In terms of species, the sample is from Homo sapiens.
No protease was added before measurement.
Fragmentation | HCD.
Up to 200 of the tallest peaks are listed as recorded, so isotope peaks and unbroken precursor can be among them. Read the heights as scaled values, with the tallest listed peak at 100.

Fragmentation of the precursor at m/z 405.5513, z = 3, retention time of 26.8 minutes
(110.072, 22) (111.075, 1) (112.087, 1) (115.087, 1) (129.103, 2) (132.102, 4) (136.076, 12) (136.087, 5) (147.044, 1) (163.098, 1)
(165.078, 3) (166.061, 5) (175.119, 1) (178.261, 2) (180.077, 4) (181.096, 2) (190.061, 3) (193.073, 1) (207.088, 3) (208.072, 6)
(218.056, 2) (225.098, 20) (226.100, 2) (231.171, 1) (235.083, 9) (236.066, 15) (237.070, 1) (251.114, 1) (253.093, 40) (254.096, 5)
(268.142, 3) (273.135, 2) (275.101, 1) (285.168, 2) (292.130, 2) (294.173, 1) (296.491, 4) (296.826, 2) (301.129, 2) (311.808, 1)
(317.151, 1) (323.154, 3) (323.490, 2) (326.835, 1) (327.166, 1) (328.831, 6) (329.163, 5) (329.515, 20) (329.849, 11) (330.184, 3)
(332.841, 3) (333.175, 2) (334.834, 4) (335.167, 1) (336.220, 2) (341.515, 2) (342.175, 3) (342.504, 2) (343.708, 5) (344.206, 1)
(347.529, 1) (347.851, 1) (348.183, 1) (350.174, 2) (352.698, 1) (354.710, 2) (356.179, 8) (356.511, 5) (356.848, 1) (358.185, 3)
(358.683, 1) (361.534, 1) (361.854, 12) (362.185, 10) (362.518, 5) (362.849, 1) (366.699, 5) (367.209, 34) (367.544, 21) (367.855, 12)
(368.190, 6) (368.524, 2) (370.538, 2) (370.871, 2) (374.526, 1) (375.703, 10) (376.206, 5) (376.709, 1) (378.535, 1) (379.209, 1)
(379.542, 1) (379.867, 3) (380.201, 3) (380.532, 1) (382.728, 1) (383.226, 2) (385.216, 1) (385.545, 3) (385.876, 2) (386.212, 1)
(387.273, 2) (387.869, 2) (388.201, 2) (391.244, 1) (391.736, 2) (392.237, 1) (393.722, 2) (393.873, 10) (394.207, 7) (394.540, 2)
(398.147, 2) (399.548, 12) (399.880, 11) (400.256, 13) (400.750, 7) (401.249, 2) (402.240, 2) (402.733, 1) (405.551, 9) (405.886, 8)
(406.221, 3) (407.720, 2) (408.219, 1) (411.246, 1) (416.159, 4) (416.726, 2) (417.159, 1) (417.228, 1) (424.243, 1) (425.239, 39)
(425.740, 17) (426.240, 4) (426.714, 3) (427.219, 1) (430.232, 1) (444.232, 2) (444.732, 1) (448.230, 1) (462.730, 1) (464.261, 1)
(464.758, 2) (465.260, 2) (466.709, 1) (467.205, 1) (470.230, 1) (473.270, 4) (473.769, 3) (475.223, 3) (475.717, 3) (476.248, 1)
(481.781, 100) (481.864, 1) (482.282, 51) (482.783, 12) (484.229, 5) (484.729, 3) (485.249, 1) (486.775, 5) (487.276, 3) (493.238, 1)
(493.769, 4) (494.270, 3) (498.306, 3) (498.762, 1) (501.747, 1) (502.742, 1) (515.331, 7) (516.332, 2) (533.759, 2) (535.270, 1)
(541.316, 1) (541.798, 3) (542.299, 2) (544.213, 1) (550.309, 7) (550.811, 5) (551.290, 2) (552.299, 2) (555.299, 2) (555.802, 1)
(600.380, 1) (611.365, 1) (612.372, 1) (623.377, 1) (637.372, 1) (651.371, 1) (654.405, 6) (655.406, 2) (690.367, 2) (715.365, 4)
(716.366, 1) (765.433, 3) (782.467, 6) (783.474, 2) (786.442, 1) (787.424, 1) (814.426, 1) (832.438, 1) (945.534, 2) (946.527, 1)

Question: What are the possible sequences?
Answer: DHYQRQRVL
Confidence: very high

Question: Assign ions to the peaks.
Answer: 132.102 -> y1 | 231.171 -> y2 | 387.273 -> y3 | 515.331 -> y4 | 336.220 -> y5^2+ | 481.781 -> y7^2+ | 550.309 -> y8^2+ | 367.209 -> y8^3+ | 253.093 -> b2 | 416.159 -> b3 | 544.213 -> b4 | 498.306 -> y4-NH3 | 654.405 -> y5-NH3 | 782.467 -> y6-NH3 | 391.736 -> y6-NH3^2+ | 945.534 -> y7-NH3 | 473.270 -> y7-NH3^2+ | 541.798 -> y8-NH3^2+ | 235.083 -> b2-H2O | 398.147 -> b3-H2O | 484.229 -> b7-NH3^2+ | 533.759 -> b8-NH3^2+ | 225.098 -> a2 | 399.548 -> prec-H2O^3+ | 405.551 -> prec^3+ | 273.135 -> internal HY-CO | 285.168 -> internal QR | 292.130 -> internal YQ | 301.129 -> internal HY | 448.230 -> internal YQR | 110.072 -> immonium H | 112.087 -> immonium R-NH3 | 136.076 -> immonium Y | 111.075 -> immonium H isotope | 226.100 -> a2 isotope | 254.096 -> b2 isotope | 367.544 -> y8^3+ isotope | 392.237 -> y6-NH3^2+ isotope | 399.880 -> prec-H2O^3+ isotope | 405.886 -> prec^3+ isotope | 406.221 -> prec^3+ 2nd isotope | 417.159 -> b3 isotope | 473.769 -> y7-NH3^2+ isotope | 482.282 -> y7^2+ isotope | 482.783 -> y7^2+ 2nd isotope | 484.729 -> b7-NH3^2+ isotope | 516.332 -> y4 isotope | 542.299 -> y8-NH3^2+ isotope | 550.811 -> y8^2+ isotope | 655.406 -> y5-NH3 isotope | 783.474 -> y6-NH3 isotope